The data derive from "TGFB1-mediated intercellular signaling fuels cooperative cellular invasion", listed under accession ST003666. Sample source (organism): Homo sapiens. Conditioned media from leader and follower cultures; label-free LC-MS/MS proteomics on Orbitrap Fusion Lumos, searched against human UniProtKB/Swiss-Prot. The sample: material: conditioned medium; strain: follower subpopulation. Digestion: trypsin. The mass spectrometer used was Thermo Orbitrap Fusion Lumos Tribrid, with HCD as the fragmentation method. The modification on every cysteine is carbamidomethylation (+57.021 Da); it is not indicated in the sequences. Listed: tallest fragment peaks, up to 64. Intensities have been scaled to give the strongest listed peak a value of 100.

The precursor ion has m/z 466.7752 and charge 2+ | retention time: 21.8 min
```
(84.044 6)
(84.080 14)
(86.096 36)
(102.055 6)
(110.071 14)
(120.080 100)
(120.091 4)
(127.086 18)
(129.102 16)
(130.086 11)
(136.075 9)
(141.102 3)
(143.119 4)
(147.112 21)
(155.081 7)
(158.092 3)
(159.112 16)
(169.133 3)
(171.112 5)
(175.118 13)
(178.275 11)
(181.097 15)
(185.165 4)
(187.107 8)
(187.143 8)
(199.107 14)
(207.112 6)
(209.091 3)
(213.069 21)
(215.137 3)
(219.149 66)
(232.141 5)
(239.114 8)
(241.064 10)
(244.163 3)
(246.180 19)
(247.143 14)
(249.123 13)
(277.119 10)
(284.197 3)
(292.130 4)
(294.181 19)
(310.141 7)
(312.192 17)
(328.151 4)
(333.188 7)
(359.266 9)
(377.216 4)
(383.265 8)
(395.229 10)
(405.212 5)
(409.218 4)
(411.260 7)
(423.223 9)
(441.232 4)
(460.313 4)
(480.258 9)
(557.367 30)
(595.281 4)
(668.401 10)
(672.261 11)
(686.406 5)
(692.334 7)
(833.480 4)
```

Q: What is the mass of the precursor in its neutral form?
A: M = (m/z − 1.00728) × 2 = 931.536 Da.

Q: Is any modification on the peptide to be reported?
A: Modifications to report: none.

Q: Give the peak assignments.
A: 147.112: y1 | 246.180: y2 | 359.266: y3 | 460.313: y4 | 557.367: y5 | 686.406: y6 | 833.480: y7 | 247.143: b2 | 129.102: y1-H2O | 130.086: y1-NH3 | 668.401: y6-H2O | 219.149: a2 | 171.112: int PT-CO | 181.097: int PT-H2O | 187.143: int TI-CO | 199.107: int PT | 215.137: int TI | 249.123: int FE-CO | 277.119: int FE | 294.181: int PTI-H2O | 310.141: int EPT-H2O | 312.192: int PTI | 328.151: int EPT | 411.260: int PTIV | 441.232: int EPTI | 84.044: imm. E-H2O | 84.080: imm. K-NH3 | 86.096: imm. L/I | 102.055: imm. E | 120.080: imm. F

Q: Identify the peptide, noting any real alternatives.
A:
#1 VFEPTIVK, 99%

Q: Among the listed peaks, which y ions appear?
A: y1, y2, y3, y4, y5, y6 and y7.

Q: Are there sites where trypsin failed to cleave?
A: None were missed.